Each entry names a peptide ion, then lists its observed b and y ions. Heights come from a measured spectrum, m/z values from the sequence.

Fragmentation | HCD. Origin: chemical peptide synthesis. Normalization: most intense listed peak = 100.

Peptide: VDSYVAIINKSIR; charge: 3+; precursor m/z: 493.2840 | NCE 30
175.119 17 y1
215.103 80 b2
288.203 5 y2
302.135 13 b3
309.190 5 y5^2+
365.732 16 y6^2+
375.235 21 y3
422.274 28 y7^2+
457.793 71 y8^2+
465.198 18 b4
503.330 16 y4
507.327 90 y9^2+
588.859 29 y10^2+
617.373 59 y5
632.375 100 y11^2+
689.888 95 y12^2+
730.457 87 y6
843.541 52 y7
914.578 97 y8
1013.647 26 y9
1176.710 1 y10

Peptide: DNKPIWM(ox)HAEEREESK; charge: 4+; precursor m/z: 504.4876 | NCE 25
147.113 7 y1
230.077 7 b2
234.145 16 y2
358.172 3 b3
372.176 3 y9^3+
389.190 19 y6^2+
421.187 3 y10^3+
451.215 5 b7^2+
453.712 3 y7^2+
483.214 8 y11^3+
489.230 18 y8^2+
519.745 6 b8^2+
553.259 100 y13^3+
557.760 31 y9^2+
568.309 4 b5
594.602 25 b14^3+
595.958 29 y14^3+
619.785 8 b10^2+
623.613 3 b15^3+
631.278 7 y10^2+
633.972 6 y15^3+
648.331 4 y5
724.317 13 y11^2+
754.388 4 b6
829.386 4 y13^2+

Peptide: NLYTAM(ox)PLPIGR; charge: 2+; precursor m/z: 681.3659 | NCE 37
175.119 10 y1
228.134 31 b2
232.140 8 y2
345.224 2 y3
391.198 22 b3
400.228 2 y7^2+
442.277 40 y4
492.245 1 b4
555.361 5 y5
563.282 2 b5
652.414 100 y6
799.449 11 y7
870.487 9 y8
971.534 11 y9
1134.598 5 y10

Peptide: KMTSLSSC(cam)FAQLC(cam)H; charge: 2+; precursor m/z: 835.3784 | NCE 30
156.077 100 y1
260.143 9 b2
316.107 39 y2
361.190 7 b3
429.191 20 y3
448.222 5 b4
557.250 11 y4
561.307 11 b5
628.287 14 y5
648.339 5 b6
735.371 2 b7
775.356 9 y6
895.401 5 b8
935.386 9 y7
1022.418 16 y8
1042.470 7 b9
1109.450 32 y9
1113.507 7 b10
1222.534 5 y10
1241.565 7 b11
1309.566 9 y11
1354.649 7 b12
1410.614 9 y12
1514.680 5 b13

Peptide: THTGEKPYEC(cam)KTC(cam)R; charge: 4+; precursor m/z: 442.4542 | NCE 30
175.119 7 y1
218.602 4 y3^2+
239.114 59 b2
282.650 2 y4^2+
335.150 16 y2
340.162 9 b3
362.665 23 y5^2+
371.832 43 y8^3+
376.190 2 b7^2+
397.183 5 b4
414.530 3 y9^3+
427.186 11 y6^2+
436.197 47 y3
457.722 1 b8^2+
476.552 9 y11^3+
508.718 38 y7^2+
510.234 38 y12^3+
522.243 2 b9^2+
526.226 14 b5
555.921 5 y13^3+
557.244 100 y8^2+
564.292 13 y4
621.292 8 y9^2+
654.321 4 b6
685.813 2 y10^2+
714.324 7 y11^2+
724.323 15 y5
764.848 2 y12^2+
853.365 12 y6
1016.429 7 y7
1113.482 4 y8

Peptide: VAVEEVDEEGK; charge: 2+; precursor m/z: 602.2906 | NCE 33
147.113 4 y1
171.113 100 b2
204.134 24 y2
270.181 13 b3
333.177 23 y3
338.661 1 y6^2+
399.224 4 b4
462.219 27 y4
528.266 3 b5
577.246 43 y5
676.315 34 y6
805.357 47 y7
934.400 57 y8
1033.468 31 y9
1104.505 17 y10

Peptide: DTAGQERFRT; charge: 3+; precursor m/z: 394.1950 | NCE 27
217.082 6 b2
290.172 2 y4^2+
354.693 1 y5^2+
418.722 2 y6^2+
423.235 2 y3
447.233 46 y7^2+
482.752 100 y8^2+
533.275 5 y9^2+

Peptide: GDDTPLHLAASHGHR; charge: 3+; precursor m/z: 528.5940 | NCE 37
173.056 41 b2
175.119 28 y1
253.633 15 y4^2+
288.083 30 b3
297.149 9 y5^2+
312.178 8 y2
332.667 5 y6^2+
368.186 10 y7^2+
369.199 36 y3
389.130 11 b4
424.728 15 y8^2+
493.257 79 y9^2+
506.258 18 y4
549.799 15 y10^2+
593.290 27 y5
598.326 39 y11^2+
648.850 10 y12^2+
664.327 40 y6
706.363 7 y13^2+
735.365 100 y7
848.449 73 y8
920.447 3 b9
985.507 20 y9
991.484 1 b10
1078.516 1 b11
1098.592 4 y10